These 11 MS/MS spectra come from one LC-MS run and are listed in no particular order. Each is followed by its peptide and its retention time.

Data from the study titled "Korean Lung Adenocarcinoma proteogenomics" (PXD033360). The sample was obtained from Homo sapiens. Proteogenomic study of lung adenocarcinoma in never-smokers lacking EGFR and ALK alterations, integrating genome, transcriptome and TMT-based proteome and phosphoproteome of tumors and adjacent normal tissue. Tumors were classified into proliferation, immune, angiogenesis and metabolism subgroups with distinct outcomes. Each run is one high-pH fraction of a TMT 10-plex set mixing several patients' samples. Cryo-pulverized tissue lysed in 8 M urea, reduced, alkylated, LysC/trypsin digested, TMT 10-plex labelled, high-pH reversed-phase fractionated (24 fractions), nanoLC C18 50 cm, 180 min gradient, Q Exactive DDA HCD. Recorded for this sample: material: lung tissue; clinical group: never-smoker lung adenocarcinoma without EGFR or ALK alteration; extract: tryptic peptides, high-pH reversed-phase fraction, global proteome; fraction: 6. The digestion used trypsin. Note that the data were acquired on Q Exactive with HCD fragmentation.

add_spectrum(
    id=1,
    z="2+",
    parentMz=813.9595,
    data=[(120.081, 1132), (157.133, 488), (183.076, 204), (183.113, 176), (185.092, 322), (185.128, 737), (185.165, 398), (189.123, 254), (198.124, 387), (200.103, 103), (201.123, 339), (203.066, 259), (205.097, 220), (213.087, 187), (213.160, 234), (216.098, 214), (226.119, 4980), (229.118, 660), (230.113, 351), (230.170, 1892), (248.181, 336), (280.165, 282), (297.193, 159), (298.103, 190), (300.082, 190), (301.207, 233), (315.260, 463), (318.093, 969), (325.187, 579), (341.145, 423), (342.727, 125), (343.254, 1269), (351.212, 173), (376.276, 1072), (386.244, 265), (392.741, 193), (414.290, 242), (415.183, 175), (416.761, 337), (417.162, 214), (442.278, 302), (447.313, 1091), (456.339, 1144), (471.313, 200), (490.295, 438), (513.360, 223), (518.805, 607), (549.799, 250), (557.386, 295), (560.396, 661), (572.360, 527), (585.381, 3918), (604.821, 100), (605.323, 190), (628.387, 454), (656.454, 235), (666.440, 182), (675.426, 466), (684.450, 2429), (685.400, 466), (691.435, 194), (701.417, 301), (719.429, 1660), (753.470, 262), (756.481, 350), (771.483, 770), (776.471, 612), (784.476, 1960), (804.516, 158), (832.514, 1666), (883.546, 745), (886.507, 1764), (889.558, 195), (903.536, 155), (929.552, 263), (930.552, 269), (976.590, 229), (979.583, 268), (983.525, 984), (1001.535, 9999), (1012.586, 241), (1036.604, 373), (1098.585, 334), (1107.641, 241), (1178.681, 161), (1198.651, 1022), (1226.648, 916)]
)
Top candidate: (tmt)-LLEVSDDPQVLAV
Assignment confidence: 0.99
Other candidates: none in contention
Assignments:
int(LA-CO): 157.133
int(DP-CO): 185.092
int(LA): 185.128
int(VL-CO): 185.165
y_2: 189.123
int(PQ-CO): 198.124
int(EV-CO): 201.123
int(SD): 203.066
int(DP): 213.087
int(VL): 213.160
int(PQ): 226.119
int(EV): 229.118
intact tag: 230.170
int(SDD-H2O): 300.082
a_1: 315.260
int(SDD): 318.093
int(PQV): 325.187
int(DPQ): 341.145
b_1: 343.254
int(VSDD): 417.162
b_2: 456.339
a_3: 557.386
b_3: 585.381
a_4: 656.454
b_4-H2O: 666.440
b_4: 684.450
b_5-H2O: 753.470
b_5: 771.483
b_6: 886.507
b_7-H2O: 983.525
b_7: 1001.535
b_8: 1098.585
a_9: 1198.651
b_9: 1226.648
tR = 175.5 min

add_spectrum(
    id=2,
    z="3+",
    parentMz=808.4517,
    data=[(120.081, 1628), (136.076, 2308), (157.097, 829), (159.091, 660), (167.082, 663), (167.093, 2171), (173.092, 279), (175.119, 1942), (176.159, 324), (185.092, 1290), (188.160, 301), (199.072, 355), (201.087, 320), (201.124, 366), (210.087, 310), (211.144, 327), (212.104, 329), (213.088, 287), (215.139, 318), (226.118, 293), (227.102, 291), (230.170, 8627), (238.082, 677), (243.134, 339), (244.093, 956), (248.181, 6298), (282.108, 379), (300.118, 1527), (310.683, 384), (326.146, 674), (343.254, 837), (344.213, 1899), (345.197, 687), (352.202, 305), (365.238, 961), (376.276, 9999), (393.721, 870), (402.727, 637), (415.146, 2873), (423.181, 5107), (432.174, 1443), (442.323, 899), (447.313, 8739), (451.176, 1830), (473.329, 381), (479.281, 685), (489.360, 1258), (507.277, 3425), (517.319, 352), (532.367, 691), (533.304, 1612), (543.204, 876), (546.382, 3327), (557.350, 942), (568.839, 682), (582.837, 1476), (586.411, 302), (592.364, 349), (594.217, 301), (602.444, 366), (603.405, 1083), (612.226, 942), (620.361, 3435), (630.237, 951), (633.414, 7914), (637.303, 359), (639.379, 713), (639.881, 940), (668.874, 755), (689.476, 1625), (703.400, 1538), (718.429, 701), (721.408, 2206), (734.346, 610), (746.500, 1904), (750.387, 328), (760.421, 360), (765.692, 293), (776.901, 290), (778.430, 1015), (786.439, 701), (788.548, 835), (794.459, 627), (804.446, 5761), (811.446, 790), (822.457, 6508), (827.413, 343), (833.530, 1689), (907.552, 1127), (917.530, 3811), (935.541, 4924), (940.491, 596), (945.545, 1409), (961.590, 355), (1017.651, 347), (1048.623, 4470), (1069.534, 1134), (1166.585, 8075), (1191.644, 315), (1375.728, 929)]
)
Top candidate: (tmt)-NYLTTIIPSDDQSISVAK(tmt)
Assignment confidence: 0.99
Other candidates: none in contention
Assignments:
imm(Y): 136.076
int(PS-CO): 157.097
int(PS-H2O): 167.082
int(PS): 185.092
int(SI): 201.124
int(IP): 211.144
int(LT): 215.139
intact tag: 230.170
int(DQ): 244.093
int(PSD-H2O): 282.108
int(PSD): 300.118
b_1: 344.213
y_5-NH3^2: 365.238
y_1: 376.276
int(PSDD): 415.146
y_2: 447.313
a_2: 479.281
b_2: 507.277
int(PSDDQ): 543.204
y_3: 546.382
a_3: 592.364
b_3: 620.361
int(PSDDQS): 630.237
y_4: 633.414
b_4-H2O: 703.400
b_4: 721.408
y_5: 746.500
a_5: 794.459
b_5-H2O: 804.446
b_5: 822.457
y_6: 833.530
b_6-H2O: 917.530
b_6: 935.541
y_7: 961.590
b_7: 1048.623
y_9: 1191.644
y_11: 1375.728
tR = 159.3 min

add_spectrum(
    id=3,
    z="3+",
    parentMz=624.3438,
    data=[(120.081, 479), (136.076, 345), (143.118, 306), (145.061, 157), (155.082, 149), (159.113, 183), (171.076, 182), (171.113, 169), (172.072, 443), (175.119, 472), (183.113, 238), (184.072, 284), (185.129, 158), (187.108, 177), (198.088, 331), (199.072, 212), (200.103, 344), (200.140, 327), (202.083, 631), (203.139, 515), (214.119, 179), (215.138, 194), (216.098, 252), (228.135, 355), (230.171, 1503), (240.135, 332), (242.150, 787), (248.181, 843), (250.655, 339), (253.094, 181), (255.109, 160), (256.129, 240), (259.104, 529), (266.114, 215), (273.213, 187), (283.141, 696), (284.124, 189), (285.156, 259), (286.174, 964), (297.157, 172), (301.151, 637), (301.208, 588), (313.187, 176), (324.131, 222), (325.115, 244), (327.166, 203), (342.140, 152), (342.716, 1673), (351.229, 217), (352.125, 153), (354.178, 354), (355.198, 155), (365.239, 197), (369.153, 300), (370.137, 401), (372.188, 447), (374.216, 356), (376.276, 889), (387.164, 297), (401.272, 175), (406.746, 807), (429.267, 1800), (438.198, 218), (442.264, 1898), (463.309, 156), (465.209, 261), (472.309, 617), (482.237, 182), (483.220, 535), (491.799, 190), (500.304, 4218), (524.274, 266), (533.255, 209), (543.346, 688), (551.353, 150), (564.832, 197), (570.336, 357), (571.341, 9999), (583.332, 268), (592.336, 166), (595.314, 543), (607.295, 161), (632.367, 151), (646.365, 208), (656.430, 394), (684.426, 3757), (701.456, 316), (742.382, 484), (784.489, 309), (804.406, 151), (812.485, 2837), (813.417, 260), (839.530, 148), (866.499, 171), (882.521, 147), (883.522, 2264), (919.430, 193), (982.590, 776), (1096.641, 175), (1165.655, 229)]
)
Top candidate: (tmt)-AQAALQAVNSVQSGNLA
Assignment confidence: 0.99
Other candidates: none in contention
Assignments:
int(AV-CO): 143.118
int(SG): 145.061
int(SV-CO): 159.113
int(AV): 171.113
int(GN): 172.072
int(NS-H2O): 184.072
y_2-H2O: 185.129
int(SV): 187.108
int(QS-H2O): 198.088
int(QA): 200.103
int(VQ-CO): 200.140
int(NS): 202.083
y_2: 203.139
int(VN): 214.119
int(QS): 216.098
int(VQ): 228.135
intact tag: 230.171
int(LQ): 242.150
int(SGN): 259.104
a_1: 273.213
int(VNS-H2O): 283.141
int(AVN): 285.156
int(VNS): 301.151
b_1: 301.208
int(ALQ): 313.187
int(AVNS): 372.188
int(QSGN): 387.164
a_2: 401.272
b_2: 429.267
a_3: 472.309
b_3: 500.304
a_4: 543.346
b_4: 571.341
a_5: 656.430
b_5: 684.426
a_6: 784.489
b_6: 812.485
b_7-NH3: 866.499
b_7: 883.522
b_8: 982.590
b_9: 1096.641
b_10-H2O: 1165.655
tR = 152.2 min

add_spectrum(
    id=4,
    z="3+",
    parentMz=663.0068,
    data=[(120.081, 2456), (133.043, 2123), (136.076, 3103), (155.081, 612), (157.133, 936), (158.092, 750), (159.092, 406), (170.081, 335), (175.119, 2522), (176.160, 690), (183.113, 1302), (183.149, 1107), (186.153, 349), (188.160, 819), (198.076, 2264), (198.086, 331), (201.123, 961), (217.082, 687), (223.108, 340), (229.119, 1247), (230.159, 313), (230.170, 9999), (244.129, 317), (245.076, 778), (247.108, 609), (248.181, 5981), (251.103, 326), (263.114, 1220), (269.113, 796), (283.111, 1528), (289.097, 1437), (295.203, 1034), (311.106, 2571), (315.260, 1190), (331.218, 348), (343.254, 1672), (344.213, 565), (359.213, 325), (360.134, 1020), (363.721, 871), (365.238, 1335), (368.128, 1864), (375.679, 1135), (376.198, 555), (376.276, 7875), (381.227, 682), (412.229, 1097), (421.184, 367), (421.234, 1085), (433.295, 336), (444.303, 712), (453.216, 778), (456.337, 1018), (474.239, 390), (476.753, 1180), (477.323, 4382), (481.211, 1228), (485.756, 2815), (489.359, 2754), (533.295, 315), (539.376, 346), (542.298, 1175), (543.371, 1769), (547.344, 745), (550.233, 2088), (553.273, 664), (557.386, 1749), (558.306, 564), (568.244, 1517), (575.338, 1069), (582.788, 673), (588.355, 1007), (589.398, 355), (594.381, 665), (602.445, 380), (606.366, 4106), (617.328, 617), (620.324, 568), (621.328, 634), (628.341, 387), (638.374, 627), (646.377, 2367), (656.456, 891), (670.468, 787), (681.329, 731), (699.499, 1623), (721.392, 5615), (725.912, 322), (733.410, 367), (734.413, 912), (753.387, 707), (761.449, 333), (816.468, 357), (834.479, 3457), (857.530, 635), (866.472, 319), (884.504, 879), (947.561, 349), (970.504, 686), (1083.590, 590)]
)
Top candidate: M(ox)YGISLC(cam)QAILDETK(tmt)
Assignment confidence: 0.99
Other candidates: none in contention
Assignments:
imm(C(cam)): 133.043
imm(Y): 136.076
y_2-H2O^2: 230.159
intact tag: 230.170
b_2-CH4SO: 247.108
a_2: 283.111
b_2: 311.106
int(C(cam)QA): 360.134
b_3: 368.128
y_1: 376.276
a_4: 453.216
int(ISLC(cam)): 474.239
y_2: 477.323
b_4: 481.211
b_5-H2O: 550.233
b_5: 568.244
y_3-H2O: 588.355
y_3: 606.366
b_6-CH4SO: 617.328
b_6: 681.329
y_4: 721.392
y_5-H2O: 816.468
y_5: 834.479
y_6: 947.561
tR = 159.2 min

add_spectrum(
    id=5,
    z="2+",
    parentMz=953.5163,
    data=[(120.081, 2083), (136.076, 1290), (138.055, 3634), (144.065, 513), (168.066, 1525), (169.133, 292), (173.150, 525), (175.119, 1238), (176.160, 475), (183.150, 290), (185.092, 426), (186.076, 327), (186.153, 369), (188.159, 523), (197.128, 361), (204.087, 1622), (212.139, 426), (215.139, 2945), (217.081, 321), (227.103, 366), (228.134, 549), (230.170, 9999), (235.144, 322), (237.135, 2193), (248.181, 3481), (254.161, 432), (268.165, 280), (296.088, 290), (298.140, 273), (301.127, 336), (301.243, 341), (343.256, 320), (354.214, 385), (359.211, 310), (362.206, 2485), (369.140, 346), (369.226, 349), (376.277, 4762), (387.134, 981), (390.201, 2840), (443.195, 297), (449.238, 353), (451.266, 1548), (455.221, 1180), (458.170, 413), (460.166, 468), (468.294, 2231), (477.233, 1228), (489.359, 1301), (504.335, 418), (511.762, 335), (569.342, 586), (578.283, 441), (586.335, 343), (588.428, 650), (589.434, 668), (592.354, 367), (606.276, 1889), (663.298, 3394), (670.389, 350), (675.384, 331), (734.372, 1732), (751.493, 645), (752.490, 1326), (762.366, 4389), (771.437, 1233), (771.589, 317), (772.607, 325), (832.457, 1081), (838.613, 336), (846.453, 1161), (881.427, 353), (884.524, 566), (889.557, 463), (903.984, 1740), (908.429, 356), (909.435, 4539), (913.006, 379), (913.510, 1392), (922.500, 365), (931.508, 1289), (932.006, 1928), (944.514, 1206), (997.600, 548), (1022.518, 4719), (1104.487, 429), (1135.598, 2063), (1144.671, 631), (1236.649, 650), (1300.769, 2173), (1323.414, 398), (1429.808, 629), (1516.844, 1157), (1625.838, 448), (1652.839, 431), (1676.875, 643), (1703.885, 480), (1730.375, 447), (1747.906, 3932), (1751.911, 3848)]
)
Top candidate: (tmt)-C(cam)SEGVFLLTTTPRPV
Assignment confidence: 0.99
Other candidates: none in contention
Assignments:
imm(F): 120.081
y_2-H2O: 197.128
y_2: 215.139
int(SE): 217.081
intact tag: 230.170
int(PR): 254.161
y_3-NH3: 354.214
a_1: 362.206
b_1: 390.201
a_2: 449.238
y_4-NH3: 451.266
y_4: 468.294
b_2: 477.233
y_5: 569.342
a_3: 578.283
b_3: 606.276
b_4: 663.298
y_6: 670.389
a_5: 734.372
b_5: 762.366
y_7: 771.437
b_13^2: 846.453
y_8: 884.524
b_6: 909.435
prec-H2O^2: 944.514
y_9: 997.600
b_7: 1022.518
b_8: 1135.598
y_10: 1144.671
b_9: 1236.649
y_12: 1300.769
y_13: 1429.808
y_14: 1516.844
tR = 155.8 min

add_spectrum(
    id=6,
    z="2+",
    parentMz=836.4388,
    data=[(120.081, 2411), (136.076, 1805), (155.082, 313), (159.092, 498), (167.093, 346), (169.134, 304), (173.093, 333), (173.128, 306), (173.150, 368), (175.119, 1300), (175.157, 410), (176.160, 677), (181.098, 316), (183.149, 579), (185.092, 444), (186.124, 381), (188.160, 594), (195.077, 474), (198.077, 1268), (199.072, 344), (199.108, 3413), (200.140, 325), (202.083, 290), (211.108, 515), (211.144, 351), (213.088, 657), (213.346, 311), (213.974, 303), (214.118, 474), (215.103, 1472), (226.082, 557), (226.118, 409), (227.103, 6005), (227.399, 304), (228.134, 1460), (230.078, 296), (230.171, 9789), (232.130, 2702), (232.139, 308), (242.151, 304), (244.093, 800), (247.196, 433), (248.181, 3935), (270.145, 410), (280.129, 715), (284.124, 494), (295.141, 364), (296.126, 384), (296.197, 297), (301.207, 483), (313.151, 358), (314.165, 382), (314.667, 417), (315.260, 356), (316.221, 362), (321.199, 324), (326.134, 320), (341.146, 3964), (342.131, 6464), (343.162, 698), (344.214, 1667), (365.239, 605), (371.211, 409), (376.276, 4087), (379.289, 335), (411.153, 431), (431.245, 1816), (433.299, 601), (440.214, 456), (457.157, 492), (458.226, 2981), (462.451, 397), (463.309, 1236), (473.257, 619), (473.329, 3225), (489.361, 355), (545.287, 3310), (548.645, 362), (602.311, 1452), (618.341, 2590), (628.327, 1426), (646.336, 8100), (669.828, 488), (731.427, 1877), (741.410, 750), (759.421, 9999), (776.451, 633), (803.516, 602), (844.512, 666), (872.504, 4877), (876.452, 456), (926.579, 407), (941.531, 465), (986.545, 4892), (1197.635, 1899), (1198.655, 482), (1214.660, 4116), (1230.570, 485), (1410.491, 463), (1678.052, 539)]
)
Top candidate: (tmt)-NSNTLLNLDPENV
Assignment confidence: 0.99
Other candidates: none in contention
Assignments:
y_2-H2O: 214.118
y_2-NH3: 215.103
intact tag: 230.171
y_2: 232.130
a_1: 316.221
int(PEN): 341.146
int(DPE): 342.131
y_3-H2O: 343.162
b_1: 344.214
b_2: 431.245
y_4-H2O: 440.214
y_4: 458.226
b_3: 545.287
a_4: 618.341
b_4-H2O: 628.327
b_4: 646.336
a_5: 731.427
b_5-H2O: 741.410
b_5: 759.421
a_6: 844.512
b_6: 872.504
b_7: 986.545
b_9-NH3: 1197.635
b_9: 1214.660
tR = 163.7 min

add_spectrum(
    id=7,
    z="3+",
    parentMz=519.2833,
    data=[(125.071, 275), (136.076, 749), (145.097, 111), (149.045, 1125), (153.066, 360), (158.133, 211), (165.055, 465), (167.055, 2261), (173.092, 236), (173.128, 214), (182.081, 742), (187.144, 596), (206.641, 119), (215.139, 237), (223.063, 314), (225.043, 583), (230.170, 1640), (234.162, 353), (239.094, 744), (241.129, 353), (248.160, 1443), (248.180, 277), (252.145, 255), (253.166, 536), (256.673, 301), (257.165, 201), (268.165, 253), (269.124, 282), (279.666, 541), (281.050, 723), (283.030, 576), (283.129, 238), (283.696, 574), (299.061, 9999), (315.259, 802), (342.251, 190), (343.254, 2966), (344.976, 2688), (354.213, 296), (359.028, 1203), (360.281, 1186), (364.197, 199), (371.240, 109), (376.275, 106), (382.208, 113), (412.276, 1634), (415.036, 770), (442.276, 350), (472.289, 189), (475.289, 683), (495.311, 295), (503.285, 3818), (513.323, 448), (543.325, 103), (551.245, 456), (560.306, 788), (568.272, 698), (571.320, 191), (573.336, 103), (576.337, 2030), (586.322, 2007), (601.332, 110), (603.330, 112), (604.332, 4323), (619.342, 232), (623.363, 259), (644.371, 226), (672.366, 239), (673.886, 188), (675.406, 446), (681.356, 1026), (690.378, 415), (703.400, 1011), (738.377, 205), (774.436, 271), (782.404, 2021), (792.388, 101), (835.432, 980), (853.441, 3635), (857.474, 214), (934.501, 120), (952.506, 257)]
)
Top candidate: (tmt)-LC(cam)TVATLRETY
Assignment confidence: 0.99
Other candidates: none in contention
Assignments:
imm(Y): 136.076
int(AT-CO): 145.097
int(AT): 173.092
y_1: 182.081
int(TL-CO): 187.144
int(TL): 215.139
intact tag: 230.170
y_2: 283.129
a_1: 315.259
b_1: 343.254
int(TLR): 371.240
int(ATLR): 442.276
a_2: 475.289
b_2: 503.285
y_4-NH3: 551.245
y_4: 568.272
a_3: 576.337
b_3-H2O: 586.322
b_3: 604.332
a_4: 675.406
y_5: 681.356
b_4: 703.400
b_5: 774.436
y_6: 782.404
y_7-H2O: 835.432
y_7: 853.441
b_6-H2O: 857.474
y_8-H2O: 934.501
y_8: 952.506
tR = 137.5 min

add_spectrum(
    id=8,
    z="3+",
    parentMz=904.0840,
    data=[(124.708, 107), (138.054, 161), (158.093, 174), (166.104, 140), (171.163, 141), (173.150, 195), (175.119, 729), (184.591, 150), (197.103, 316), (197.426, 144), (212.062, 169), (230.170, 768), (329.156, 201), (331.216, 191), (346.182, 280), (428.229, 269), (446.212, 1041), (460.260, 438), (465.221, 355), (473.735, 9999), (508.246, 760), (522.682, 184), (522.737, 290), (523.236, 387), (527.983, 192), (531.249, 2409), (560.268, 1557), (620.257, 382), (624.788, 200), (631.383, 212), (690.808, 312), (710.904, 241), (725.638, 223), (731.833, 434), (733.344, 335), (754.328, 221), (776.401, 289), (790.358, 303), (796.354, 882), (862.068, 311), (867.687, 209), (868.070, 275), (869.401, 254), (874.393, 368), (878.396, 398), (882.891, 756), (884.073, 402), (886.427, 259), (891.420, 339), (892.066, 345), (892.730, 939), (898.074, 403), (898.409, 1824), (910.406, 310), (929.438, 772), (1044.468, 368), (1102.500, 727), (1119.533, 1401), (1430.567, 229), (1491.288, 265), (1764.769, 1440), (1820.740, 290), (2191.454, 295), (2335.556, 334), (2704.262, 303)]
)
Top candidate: (tmt)-TEC(cam)RDIDEC(cam)LQN(deam)GRIC(cam)NNGR
Assignment confidence: 0.99
Other candidates: none in contention
Assignments:
y_1-NH3: 158.093
y_1: 175.119
intact tag: 230.170
y_3-NH3: 329.156
b_1: 331.216
y_3: 346.182
b_5^2: 446.212
b_2: 460.260
y_8-NH3^2: 465.221
y_8^2: 473.735
y_9-NH3^2: 522.737
y_9^2: 531.249
b_7^2: 560.268
y_5: 620.257
b_8^2: 624.788
y_12^2: 731.833
y_6: 733.344
b_4: 776.401
y_13^2: 796.354
b_5-NH3: 874.393
b_12^2: 882.891
b_5: 891.420
prec-H2O^3: 898.074
prec-NH3^3: 898.409
y_15^2: 910.406
y_8-NH3: 929.438
y_9-NH3: 1044.468
b_7-NH3: 1102.500
b_7: 1119.533
b_12: 1764.769
tR = 93.7 min

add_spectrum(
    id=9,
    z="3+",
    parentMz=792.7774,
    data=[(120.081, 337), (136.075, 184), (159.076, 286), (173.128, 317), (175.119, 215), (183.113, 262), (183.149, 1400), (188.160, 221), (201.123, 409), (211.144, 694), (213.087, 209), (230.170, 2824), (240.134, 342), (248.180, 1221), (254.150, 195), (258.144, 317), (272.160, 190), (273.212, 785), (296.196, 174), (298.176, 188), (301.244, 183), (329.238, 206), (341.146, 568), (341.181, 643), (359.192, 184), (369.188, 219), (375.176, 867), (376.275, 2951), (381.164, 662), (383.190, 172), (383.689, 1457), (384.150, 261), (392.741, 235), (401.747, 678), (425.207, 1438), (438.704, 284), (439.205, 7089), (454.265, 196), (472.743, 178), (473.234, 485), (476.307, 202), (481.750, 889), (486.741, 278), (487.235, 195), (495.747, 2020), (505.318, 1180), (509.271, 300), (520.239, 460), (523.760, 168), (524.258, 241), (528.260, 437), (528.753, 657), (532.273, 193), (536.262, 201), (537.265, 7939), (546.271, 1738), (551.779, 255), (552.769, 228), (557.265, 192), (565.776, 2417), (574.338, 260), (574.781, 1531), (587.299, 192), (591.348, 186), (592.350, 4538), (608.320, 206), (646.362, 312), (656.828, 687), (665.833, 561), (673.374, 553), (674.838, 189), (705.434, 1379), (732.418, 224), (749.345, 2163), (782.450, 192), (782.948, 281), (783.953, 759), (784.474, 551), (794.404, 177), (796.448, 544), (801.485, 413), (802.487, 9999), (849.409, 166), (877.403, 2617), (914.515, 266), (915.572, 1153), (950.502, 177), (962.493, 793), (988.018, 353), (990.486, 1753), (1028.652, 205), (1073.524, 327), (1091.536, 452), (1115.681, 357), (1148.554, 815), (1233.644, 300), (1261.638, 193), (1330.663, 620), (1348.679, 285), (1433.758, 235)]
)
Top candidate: (tmt)-C(triox)RPDQLTGLSLLPLSEK(tmt)
Assignment confidence: 0.90
Other candidates: none in contention
Assignments:
int(TG): 159.076
int(LS-CO): 173.128
int(LS-H2O): 183.113
int(LP-CO): 183.149
int(LS): 201.123
int(LP): 211.144
int(PD): 213.087
intact tag: 230.170
int(GLS-H2O): 240.134
int(LTG-H2O): 254.150
int(GLS): 258.144
int(LTG): 272.160
int(PLS): 298.176
int(PDQ): 341.146
int(TGLS): 359.192
int(RPD): 369.188
b_4^2: 375.176
y_1: 376.275
b_1: 381.164
y_5-H2O^2: 392.741
y_5^2: 401.747
b_5^2: 439.205
b_6-H2O^2: 486.741
b_6-NH3^2: 487.235
b_6^2: 495.747
y_2: 505.318
a_2: 509.271
b_2-NH3: 520.239
b_2: 537.265
b_7^2: 546.271
b_8-H2O^2: 565.776
y_3-H2O: 574.338
b_8^2: 574.781
y_3: 592.350
b_10-H2O^2: 665.833
b_10^2: 674.838
y_4: 705.434
b_4: 749.345
y_5-H2O: 784.474
y_5: 802.487
a_5: 849.409
b_5: 877.403
y_6: 915.572
a_6: 962.493
b_6: 990.486
y_7: 1028.652
b_7-H2O: 1073.524
b_7: 1091.536
y_8: 1115.681
b_8: 1148.554
a_9: 1233.644
b_9: 1261.638
b_10-H2O: 1330.663
b_10: 1348.679
tR = 166.1 min

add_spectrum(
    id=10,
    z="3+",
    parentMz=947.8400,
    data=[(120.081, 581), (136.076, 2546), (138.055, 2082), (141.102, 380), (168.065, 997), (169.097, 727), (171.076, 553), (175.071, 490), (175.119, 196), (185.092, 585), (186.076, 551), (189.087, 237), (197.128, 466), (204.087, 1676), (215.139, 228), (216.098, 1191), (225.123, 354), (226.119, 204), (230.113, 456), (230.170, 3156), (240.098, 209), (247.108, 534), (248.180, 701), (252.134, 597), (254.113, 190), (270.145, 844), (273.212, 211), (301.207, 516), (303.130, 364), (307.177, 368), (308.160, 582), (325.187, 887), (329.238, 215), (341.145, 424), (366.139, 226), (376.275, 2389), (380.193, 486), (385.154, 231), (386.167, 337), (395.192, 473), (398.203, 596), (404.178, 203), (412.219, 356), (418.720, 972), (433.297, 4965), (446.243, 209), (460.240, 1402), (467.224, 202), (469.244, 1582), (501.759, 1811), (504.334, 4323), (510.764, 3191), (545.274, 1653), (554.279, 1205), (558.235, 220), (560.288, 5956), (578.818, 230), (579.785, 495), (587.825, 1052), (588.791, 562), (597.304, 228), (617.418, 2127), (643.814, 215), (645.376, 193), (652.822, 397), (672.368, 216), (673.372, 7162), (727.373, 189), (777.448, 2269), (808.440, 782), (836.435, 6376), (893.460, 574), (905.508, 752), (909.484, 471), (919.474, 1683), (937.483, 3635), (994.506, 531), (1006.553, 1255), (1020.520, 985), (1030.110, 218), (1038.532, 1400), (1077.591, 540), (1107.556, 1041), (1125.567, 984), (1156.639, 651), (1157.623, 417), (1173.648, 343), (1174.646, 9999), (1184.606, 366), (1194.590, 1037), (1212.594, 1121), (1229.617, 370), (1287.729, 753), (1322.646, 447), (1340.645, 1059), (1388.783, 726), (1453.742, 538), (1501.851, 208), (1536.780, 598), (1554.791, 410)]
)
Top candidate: (tmt)-ASGDLYTTSSQLTLPATQC(cam)LAGK(tmt)
Assignment confidence: 0.99
Other candidates: none in contention
Assignments:
imm(Y): 136.076
int(PA-CO): 141.102
int(PA): 169.097
int(TS-H2O): 171.076
int(SS): 175.071
int(TS): 189.087
int(LT-H2O): 197.128
int(LT): 215.139
int(SQ): 216.098
int(TQ): 230.113
intact tag: 230.170
int(PAT-H2O): 252.134
int(PAT): 270.145
a_1: 273.212
b_1: 301.207
int(SSQ): 303.130
y_1: 376.275
int(PATQ): 398.203
int(TSSQ): 404.178
y_2: 433.297
y_3: 504.334
int(PATQC(cam)): 558.235
b_4: 560.288
y_9-H2O^2: 578.818
y_9^2: 587.825
y_4: 617.418
a_5: 645.376
b_5: 673.372
y_5: 777.448
a_6: 808.440
b_6: 836.435
y_6: 905.508
a_7: 909.484
b_7-H2O: 919.474
b_7: 937.483
y_7: 1006.553
b_8-H2O: 1020.520
b_8: 1038.532
y_8: 1077.591
b_9-H2O: 1107.556
b_9: 1125.567
y_9-H2O: 1156.639
y_9-NH3: 1157.623
y_9: 1174.646
a_10: 1184.606
b_10-H2O: 1194.590
b_10: 1212.594
y_10: 1287.729
b_11-H2O: 1322.646
b_11: 1340.645
y_11: 1388.783
b_12: 1453.742
y_12: 1501.851
b_13-H2O: 1536.780
b_13: 1554.791
tR = 154.8 min

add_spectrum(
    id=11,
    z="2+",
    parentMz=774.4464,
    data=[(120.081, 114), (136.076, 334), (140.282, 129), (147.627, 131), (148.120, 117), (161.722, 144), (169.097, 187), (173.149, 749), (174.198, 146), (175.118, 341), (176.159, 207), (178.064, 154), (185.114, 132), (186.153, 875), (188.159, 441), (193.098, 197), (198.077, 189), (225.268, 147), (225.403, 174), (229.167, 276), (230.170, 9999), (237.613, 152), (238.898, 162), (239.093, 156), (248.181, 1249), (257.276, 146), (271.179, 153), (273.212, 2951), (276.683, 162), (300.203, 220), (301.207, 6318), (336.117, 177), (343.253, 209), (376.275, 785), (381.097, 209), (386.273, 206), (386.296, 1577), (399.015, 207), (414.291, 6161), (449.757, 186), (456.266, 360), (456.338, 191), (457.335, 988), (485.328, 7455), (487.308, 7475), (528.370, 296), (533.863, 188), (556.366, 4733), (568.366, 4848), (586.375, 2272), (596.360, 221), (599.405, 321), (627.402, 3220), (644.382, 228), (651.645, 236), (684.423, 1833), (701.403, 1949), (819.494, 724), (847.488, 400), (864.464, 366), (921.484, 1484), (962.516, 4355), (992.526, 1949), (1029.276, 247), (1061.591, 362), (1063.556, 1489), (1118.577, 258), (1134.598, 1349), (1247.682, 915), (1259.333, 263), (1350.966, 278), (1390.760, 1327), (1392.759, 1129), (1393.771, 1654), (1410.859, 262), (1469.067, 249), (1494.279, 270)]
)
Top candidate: (tmt)-ALAAAGYDVE(-h2o)K(tmt)
Assignment confidence: 0.90
Other candidates: none in contention
Assignments:
imm(Y): 136.076
intact tag: 230.170
a_1: 273.212
b_1: 301.207
int(GYD): 336.117
y_1: 376.275
a_2: 386.296
b_2: 414.291
a_3: 457.335
b_3: 485.328
y_2: 487.308
a_4: 528.370
b_4: 556.366
y_3-H2O: 568.366
y_3: 586.375
a_5: 599.405
b_5: 627.402
b_6: 684.423
y_4: 701.403
a_7: 819.494
b_7: 847.488
y_5: 864.464
y_6: 921.484
b_8: 962.516
y_7: 992.526
b_9: 1061.591
y_8: 1063.556
y_9: 1134.598
y_10: 1247.682
tR = 127.5 min